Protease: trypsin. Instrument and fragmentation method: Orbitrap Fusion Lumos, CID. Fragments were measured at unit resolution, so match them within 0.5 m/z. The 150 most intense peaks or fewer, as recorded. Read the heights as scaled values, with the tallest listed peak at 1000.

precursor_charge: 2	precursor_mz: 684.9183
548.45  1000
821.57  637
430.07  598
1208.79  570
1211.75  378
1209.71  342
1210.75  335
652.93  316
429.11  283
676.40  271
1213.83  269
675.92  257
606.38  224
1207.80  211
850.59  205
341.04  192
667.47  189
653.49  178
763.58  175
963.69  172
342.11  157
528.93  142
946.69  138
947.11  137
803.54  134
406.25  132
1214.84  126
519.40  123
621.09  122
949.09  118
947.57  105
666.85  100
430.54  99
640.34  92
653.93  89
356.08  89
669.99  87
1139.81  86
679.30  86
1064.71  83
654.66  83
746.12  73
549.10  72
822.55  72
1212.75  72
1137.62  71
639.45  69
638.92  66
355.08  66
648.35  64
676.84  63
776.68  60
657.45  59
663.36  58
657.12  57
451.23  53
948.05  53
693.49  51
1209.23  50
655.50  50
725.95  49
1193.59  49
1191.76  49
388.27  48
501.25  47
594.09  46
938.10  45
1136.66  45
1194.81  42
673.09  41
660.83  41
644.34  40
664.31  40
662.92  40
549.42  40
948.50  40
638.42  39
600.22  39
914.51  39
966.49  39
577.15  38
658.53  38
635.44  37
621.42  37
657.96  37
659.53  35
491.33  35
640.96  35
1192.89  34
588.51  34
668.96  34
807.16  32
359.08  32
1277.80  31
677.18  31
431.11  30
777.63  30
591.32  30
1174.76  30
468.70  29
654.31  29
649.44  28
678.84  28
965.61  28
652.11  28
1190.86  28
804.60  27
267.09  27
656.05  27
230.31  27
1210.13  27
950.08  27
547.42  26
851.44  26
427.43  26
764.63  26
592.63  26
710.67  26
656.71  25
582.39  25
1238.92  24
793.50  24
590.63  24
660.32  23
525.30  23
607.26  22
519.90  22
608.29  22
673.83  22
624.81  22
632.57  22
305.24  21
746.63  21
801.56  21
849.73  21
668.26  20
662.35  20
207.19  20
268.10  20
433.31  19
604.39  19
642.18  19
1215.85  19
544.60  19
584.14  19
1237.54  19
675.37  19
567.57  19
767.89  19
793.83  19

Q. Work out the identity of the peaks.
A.
y2 +PK[TMTpro]	548.45
y4 +SQ	763.58
y5 +S	850.59
y6 +L	963.69
b1 +[TMTpro]-T	406.25
b2 +L	519.40
b3 +S	606.38
b4 +S	693.49
b5 +Q	821.57
y6-NH3	946.69
b3-H2O	588.51
b5-H2O	803.54
a2	491.33
prec-H2O++	675.92
b3 iso1	607.26
y4 iso1	764.63
b5 iso1	822.55
y5 iso1	851.44

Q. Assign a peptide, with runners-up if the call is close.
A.
1) [TMTpro]-TLSSQPK[TMTpro], very high

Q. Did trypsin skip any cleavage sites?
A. Zero.